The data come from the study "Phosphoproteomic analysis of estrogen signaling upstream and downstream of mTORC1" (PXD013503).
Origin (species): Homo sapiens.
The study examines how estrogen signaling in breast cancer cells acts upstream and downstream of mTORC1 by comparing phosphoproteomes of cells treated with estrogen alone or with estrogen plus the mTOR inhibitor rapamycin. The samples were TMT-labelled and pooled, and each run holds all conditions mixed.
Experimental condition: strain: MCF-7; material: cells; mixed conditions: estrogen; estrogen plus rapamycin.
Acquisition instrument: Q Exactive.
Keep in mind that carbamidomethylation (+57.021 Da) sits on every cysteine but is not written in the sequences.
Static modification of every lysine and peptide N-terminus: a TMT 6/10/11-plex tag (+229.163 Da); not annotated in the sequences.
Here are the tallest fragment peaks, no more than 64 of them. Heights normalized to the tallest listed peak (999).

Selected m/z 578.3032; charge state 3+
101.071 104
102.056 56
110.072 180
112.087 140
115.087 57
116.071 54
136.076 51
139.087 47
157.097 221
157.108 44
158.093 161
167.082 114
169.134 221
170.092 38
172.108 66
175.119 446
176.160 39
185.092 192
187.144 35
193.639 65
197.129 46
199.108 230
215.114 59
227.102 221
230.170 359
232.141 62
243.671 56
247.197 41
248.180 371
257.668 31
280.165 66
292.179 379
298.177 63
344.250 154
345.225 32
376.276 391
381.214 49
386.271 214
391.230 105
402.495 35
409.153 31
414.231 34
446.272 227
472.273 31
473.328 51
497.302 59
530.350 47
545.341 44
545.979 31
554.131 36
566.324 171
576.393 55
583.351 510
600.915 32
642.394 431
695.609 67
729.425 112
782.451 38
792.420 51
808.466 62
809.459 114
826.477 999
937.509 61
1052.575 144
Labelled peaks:
immonium Q: 101.071
immonium E: 102.056
immonium R-NH3: 112.087
internal PS-CO: 157.097
y(1)-H2O: 157.108
y(1)-NH3: 158.093
internal PS-H2O: 167.082
internal PV-CO: 169.134
y(1): 175.119
internal PS: 185.092
b(1)++: 193.639
internal PV: 197.129
internal PE-CO: 199.108
y(2)-NH3: 215.114
internal PE: 227.102
whole tag: 230.170
y(2): 232.141
b(2)++: 257.668
internal PVT-H2O: 280.165
b(3)-H3PO4++: 292.179
internal PVT: 298.177
y(3): 345.225
internal PSPV: 381.214
b(1): 386.271
y(4): 446.272
b(2)-NH3: 497.302
y(5): 545.341
b(3)-H3PO4: 583.351
y(6): 642.394
y(7): 729.425
y(8)-H2O: 808.466
y(8): 826.477
y(9)-H2O: 937.509
y(10): 1052.575
Proposed sequence: RQS(+79.97)PEPSPVTLGR
Est. probability: 0.99
PTMs: phosphorylation on S3
Precursor error: +0.3 ppm
Share of listed intensity explained: 71%
Cleavages seen: 11 of 12
Source protein: Bromodomain adjacent to zinc finger domain protein 1A (BAZ1A, Q9NRL2)
Species: Homo sapiens
Precursor neutral mass: 1731.888 Da